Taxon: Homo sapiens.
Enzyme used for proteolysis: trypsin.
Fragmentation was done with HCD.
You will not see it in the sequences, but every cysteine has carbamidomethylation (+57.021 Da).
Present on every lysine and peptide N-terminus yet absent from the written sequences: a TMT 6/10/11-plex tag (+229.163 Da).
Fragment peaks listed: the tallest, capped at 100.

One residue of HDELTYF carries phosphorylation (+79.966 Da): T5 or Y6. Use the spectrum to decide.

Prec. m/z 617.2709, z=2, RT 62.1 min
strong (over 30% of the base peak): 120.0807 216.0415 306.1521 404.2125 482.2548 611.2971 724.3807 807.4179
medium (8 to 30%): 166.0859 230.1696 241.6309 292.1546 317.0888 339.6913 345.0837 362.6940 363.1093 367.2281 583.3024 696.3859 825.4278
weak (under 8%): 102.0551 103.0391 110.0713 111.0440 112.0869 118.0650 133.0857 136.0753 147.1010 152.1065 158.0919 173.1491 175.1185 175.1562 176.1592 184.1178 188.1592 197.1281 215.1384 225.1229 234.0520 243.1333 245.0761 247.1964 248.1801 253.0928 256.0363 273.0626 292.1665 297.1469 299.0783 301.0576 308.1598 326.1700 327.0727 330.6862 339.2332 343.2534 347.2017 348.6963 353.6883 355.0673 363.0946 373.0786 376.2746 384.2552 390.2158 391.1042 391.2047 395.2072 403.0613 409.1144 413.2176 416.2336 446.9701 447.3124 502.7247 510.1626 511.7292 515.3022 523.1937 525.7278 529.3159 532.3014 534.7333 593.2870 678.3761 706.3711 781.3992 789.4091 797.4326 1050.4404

For y_2 at 409.1144, b_5(2+) at 413.2176 and b_5 at 825.4278, Y6 gives a match and placement on T5 gives none. Y6 carries the modification: HDELTY[+79.9663]F.

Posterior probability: 99%
Assigned peaks:
  166.0859 y_1
  409.1144 y_2
  510.1626 y_3
  367.2281 b_1
  482.2548 b_2
  611.2971 b_3
  724.3807 b_4
  362.6940 b_4(2+)
  825.4278 b_5
  413.2176 b_5(2+)
  534.7333 b_6(2+)
  391.1042 y_2-18
  593.2870 b_3-18
  706.3711 b_4-18
  353.6883 b_4-18(2+)
  807.4179 b_5-18
  404.2125 b_5-18(2+)
  1050.4404 b_6-18
  525.7278 b_6-18(2+)
  339.2332 a_1
  583.3024 a_3
  696.3859 a_4
  797.4326 a_5
  197.1281 LT-18 internal
  215.1384 LT internal
  225.1229 EL-18 internal
  243.1333 EL internal
  245.0761 DE internal
  317.0888 TY[+79.9663]-28 internal
  327.0727 TY[+79.9663]-18 internal
  345.0837 TY[+79.9663] internal
  102.0551 imm. E
  110.0713 imm. H
  120.0807 imm. F
  136.0753 imm. Y
  216.0415 imm. Y(ph)
  230.1696 tag ion